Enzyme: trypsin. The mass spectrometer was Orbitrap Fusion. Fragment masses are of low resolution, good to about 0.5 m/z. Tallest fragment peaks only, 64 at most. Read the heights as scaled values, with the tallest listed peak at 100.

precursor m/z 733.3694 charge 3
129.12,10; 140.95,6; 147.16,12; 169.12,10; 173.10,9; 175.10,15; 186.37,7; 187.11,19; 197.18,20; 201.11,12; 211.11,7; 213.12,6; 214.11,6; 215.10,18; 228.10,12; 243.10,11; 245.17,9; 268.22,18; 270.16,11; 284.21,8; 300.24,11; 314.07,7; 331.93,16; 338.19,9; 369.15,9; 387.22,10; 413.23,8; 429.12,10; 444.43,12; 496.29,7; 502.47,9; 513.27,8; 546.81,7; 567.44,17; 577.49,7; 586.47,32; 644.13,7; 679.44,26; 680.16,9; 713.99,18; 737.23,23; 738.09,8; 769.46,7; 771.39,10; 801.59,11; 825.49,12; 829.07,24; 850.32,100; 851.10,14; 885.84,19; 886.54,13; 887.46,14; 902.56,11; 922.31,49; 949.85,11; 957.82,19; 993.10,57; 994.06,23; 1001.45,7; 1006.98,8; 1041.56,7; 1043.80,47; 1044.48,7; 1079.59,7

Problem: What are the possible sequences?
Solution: ADLEAPEDADLGTEVLDLRR
Confidence in the match: 0.99
Lower-ranked matches: none in contention

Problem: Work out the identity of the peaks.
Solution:
850.32	y15++
586.47	y10++
679.44	y12++
737.23	y13++
885.84	y16++
187.11	b2
175.10	y1
444.43	y3
300.24	b3
801.59	y14++
429.12	b4
169.12	b2-H2O
771.39	y6
1006.98	y18++
1041.56	y9-NH3
1001.45	y8
577.49	y10-H2O++
644.13	y11++

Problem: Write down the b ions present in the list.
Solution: b2, b3 and b4.

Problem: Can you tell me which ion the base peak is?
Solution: The peak at m/z 850.32 is the ion y15++, which here means the last 15 residues (PEDADLGTEVLDLRR), charge 2+.

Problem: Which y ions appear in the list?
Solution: y1, y3, y6, y8, y10, y11, y12, y13, y14, y15, y16 and y18.